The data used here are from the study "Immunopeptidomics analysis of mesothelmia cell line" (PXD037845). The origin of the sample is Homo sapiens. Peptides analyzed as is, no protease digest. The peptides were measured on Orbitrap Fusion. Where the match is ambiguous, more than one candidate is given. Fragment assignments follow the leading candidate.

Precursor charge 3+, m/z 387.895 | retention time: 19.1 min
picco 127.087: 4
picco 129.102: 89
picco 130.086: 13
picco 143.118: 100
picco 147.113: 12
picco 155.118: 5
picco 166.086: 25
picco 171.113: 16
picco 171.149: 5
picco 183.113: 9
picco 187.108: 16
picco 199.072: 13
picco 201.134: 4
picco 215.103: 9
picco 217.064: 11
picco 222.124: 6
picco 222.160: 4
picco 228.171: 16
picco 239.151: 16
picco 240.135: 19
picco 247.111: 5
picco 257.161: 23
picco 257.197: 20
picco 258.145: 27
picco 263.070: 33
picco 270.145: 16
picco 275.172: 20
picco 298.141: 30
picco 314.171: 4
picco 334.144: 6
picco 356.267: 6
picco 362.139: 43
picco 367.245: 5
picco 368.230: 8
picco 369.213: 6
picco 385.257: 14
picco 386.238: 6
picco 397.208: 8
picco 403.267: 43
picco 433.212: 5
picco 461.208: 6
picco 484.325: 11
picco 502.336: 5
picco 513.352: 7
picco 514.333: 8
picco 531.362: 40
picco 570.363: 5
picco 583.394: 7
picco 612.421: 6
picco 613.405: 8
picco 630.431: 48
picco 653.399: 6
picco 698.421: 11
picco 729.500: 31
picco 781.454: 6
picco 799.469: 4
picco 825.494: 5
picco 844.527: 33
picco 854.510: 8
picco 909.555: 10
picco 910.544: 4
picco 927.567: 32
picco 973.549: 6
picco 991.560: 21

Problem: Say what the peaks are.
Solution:
129.102 → y1-H2O
130.086 → y1-NH3
143.118 → a2
147.113 → y1
171.113 → b2
187.108 → int. DV-CO
215.103 → int. DV
228.171 → int. VK
247.111 → int. VM(ox)
257.161 → y2-H2O
257.197 → int. KK
258.145 → y2-NH3
263.070 → int. M(ox)D
275.172 → y2
314.171 → int. DVV
356.267 → int. VKK
362.139 → int. VM(ox)D
385.257 → y3-H2O
386.238 → y3-NH3
403.267 → y3
461.208 → int. VM(ox)DV
484.325 → int. VKKQ
513.352 → y4-H2O
514.333 → y4-NH3
531.362 → y4
613.405 → y5-NH3
630.431 → y5
729.500 → y6
844.527 → y7
927.567 → y8-CH4SO
973.549 → y8-H2O
991.560 → y8

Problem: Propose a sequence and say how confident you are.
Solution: AVM(ox)DVVKKQK
Chance of being right: 99%
Not ruled out: none in contention

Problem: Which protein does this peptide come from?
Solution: FACT complex subunit SPT16 (SUPT16H, Q9Y5B9), residues 328 to 337.

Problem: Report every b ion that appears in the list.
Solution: b2.

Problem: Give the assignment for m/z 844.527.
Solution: The ion observed at m/z 844.527 is y7. It represents the last 7 residues (DVVKKQK), charge 1+.